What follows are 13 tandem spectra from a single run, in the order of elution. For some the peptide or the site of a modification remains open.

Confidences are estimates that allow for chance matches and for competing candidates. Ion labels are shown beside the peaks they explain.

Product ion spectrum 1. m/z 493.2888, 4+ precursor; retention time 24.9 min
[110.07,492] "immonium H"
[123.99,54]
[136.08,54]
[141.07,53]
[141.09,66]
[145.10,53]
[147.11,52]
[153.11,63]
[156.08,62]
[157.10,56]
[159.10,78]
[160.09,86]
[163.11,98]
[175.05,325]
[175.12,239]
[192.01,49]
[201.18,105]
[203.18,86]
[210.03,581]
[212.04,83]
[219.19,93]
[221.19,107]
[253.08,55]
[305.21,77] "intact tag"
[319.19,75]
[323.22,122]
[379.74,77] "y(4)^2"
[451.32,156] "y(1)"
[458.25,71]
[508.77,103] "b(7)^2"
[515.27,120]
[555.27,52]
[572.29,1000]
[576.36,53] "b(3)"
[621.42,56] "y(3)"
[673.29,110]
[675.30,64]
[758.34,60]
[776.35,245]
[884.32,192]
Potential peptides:
- (itraq8)-TVAHSTDPVHGLK(itraq8) - 55%

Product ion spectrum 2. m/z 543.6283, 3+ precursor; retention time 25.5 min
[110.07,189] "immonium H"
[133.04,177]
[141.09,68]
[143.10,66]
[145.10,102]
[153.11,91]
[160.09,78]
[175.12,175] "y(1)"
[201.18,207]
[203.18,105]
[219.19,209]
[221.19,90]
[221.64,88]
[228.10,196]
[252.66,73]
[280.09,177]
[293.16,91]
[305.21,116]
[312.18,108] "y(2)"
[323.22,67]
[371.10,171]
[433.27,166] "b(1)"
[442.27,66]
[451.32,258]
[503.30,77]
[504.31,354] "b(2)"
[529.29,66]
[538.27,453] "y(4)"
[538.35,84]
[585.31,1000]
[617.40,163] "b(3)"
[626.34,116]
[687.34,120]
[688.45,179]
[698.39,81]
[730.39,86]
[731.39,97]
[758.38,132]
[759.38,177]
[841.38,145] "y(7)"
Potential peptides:
- (itraq8)-QALAVSTDPEHR at M+1 - 99%

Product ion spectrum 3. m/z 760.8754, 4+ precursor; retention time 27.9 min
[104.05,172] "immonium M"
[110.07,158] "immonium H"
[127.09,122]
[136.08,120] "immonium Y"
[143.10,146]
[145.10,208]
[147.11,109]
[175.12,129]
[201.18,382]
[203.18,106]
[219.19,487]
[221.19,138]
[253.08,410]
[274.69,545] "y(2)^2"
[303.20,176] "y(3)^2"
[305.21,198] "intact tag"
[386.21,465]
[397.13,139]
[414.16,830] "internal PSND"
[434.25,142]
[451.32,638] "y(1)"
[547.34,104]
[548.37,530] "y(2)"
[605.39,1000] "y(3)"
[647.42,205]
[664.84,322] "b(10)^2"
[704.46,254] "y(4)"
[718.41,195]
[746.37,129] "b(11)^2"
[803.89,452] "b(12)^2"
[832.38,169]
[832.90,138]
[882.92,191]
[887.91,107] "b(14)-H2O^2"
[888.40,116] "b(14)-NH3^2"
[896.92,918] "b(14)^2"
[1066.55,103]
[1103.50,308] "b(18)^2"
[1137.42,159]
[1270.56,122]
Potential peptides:
- (itraq8)-RGHTAGLC(cam)GNYDGEPSNDMVGPK(itraq8) - 90%

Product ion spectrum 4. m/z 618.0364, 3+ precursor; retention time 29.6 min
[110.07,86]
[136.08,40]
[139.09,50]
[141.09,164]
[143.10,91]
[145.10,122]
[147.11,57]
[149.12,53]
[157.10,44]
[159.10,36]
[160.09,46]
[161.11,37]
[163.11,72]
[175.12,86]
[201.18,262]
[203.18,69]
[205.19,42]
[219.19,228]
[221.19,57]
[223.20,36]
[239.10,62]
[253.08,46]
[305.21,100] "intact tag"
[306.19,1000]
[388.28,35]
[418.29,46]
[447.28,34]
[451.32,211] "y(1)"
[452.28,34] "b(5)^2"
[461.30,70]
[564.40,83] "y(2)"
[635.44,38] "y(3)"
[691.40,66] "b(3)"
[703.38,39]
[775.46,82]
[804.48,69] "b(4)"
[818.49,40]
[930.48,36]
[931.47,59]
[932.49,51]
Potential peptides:
- K(itraq8)EELVADQALK(itraq8) - 70%
- (itraq8)-KEELVADQALK(itraq8) - 15%
Too few site-determining ions to place the modification firmly.

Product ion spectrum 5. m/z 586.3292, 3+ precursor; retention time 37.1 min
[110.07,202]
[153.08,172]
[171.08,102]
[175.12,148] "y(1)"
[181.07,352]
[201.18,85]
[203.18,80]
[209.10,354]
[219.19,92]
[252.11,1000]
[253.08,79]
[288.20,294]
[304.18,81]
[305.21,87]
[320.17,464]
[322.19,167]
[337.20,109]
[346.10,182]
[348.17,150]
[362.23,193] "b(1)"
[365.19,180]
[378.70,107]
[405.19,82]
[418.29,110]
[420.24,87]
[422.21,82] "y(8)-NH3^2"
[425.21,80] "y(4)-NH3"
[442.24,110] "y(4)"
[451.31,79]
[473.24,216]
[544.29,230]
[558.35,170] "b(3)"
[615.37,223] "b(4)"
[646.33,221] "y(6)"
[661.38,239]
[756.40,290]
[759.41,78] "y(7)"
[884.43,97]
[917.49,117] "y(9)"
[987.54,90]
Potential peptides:
- (itraq8)-GPVGPQGTLGFP(ox)GPR - 70%

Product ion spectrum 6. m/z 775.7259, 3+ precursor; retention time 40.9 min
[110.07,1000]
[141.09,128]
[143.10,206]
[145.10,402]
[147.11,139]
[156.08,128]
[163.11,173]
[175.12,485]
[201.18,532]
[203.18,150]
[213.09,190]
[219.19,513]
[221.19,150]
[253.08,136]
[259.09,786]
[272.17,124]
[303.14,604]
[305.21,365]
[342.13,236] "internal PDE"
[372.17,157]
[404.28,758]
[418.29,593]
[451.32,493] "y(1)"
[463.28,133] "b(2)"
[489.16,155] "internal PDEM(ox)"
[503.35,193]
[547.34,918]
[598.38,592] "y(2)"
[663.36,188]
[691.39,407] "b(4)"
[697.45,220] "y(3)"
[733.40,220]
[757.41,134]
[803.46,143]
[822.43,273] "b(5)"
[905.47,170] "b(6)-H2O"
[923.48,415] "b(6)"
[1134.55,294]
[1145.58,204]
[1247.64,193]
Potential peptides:
- (itraq8)-SALDMTPDEM(ox)SEVFK(itraq8) at M+1 - 85%
- (itraq8)-SALDMTP(ox)DEMSEVFK(itraq8) at M+1 - 10%
Too few site-determining ions to place the modification firmly.

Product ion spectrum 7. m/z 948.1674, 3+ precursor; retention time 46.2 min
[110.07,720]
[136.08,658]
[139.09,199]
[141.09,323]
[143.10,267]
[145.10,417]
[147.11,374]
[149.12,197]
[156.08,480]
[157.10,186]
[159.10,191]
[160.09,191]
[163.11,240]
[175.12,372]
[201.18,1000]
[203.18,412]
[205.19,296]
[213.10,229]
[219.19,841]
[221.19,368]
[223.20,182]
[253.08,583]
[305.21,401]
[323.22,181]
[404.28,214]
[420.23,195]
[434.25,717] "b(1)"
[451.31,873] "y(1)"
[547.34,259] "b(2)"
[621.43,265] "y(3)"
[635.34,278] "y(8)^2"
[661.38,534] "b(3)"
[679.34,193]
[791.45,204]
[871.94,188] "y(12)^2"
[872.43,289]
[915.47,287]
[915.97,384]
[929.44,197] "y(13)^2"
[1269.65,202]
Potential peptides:
- (itraq8)-EINPILN(deam)C(cam)VVDDRFDDAVK(itraq8) at M+1 - 70%

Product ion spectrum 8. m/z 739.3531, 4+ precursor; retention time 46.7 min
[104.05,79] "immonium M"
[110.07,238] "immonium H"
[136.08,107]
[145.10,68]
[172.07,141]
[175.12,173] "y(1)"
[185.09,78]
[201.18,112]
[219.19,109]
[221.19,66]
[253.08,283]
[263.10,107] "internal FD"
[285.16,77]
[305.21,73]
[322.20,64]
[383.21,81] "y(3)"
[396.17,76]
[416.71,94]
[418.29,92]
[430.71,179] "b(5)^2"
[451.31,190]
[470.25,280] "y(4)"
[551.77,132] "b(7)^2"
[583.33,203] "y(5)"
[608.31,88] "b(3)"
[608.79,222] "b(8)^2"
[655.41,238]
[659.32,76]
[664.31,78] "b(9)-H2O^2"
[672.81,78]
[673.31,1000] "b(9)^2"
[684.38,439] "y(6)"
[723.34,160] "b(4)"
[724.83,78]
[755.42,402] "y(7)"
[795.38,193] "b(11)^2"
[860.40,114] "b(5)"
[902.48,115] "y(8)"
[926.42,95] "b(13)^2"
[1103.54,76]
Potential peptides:
- (itraq8)-STDDHLENEMIFDSNFATLSHAR - 75%

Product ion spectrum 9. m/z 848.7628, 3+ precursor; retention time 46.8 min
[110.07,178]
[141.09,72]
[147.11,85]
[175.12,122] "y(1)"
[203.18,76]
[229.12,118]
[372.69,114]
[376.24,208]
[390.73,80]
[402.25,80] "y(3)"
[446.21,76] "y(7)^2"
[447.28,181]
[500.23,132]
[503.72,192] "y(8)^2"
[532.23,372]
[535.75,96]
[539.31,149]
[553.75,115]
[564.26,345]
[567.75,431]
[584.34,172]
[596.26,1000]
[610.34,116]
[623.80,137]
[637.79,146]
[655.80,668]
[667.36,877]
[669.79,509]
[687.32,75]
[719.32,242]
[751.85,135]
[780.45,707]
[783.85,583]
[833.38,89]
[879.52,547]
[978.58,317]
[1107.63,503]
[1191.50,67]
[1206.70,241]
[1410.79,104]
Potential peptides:
- (itraq8)-AATYAARIC(cam)VGPDVDC(cam)DNLR at M+3 - 60%
- (itraq8)-RVC(cam)YYQAGTVHRPGDASFR - 15%
The evidence is split between these peptides.

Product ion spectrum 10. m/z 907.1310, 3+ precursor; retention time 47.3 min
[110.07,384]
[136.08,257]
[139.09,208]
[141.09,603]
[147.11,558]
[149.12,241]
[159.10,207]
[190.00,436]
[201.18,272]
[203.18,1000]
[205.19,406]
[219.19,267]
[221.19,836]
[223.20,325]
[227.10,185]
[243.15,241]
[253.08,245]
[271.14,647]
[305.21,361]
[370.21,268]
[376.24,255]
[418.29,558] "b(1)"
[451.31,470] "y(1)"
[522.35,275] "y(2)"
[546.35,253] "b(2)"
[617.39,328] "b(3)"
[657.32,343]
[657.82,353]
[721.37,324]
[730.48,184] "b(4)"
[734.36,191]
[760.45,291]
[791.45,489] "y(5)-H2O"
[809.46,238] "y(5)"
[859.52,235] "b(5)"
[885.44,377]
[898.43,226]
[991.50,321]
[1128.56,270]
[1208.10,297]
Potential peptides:
- (itraq8)-LQAIEC(cam)PFPEGQDVASEAK(itraq8) with a sodium ion in place of a proton (+21.982 Da) (unlocalised) - 40%

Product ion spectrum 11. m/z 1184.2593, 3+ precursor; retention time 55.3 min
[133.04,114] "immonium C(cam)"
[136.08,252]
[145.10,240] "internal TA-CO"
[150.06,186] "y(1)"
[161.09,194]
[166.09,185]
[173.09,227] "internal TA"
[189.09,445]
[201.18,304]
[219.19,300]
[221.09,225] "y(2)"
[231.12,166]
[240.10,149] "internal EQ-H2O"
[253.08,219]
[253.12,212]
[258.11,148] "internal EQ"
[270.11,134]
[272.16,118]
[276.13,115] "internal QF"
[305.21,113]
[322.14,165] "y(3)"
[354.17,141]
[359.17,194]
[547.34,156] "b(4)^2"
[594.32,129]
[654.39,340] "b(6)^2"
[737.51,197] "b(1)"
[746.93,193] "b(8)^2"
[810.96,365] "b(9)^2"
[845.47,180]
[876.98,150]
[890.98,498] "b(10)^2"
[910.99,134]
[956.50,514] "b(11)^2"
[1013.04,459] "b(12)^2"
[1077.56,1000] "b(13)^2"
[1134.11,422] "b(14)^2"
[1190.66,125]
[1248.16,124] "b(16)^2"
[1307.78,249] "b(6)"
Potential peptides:
- (itraq8)-K(itraq8)QVEVDGQQC(cam)MLEILDTAGTEQFTAM - 99%

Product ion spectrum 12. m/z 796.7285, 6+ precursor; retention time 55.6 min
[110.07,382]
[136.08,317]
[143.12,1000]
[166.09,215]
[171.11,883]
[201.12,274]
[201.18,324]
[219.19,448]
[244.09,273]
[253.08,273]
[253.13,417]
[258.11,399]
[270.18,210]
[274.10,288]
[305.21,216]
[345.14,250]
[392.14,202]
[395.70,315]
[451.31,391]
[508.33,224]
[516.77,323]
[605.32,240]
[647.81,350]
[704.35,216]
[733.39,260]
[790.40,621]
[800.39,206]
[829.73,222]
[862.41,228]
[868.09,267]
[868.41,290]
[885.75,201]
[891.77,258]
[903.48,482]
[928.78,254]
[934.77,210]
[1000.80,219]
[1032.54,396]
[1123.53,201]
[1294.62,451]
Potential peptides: unknown

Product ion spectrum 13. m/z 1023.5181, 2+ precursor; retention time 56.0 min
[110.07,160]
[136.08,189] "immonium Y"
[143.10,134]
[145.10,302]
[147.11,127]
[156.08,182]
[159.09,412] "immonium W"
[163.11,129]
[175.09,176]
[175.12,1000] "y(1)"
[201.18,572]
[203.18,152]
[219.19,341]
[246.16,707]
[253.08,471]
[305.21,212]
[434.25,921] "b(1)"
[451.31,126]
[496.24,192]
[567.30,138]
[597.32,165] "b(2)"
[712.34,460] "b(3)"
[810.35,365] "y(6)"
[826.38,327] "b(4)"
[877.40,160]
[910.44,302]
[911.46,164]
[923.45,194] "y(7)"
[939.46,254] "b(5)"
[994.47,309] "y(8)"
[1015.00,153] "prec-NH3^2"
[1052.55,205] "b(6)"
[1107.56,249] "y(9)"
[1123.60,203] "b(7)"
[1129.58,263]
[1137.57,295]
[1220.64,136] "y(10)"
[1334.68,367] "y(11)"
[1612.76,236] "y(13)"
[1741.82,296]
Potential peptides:
- (itraq8)-EYDNLLAIGNW(ox)FDR - 70%

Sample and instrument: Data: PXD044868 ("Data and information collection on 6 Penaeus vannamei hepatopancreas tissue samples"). This one is from Penaeus vannamei. Sample details: material: hepatopancreas; treatment: white spot syndrome virus infection; time: 12 h post infection. Proteolysis was carried out with trypsin. Source instrument: Q Exactive HF.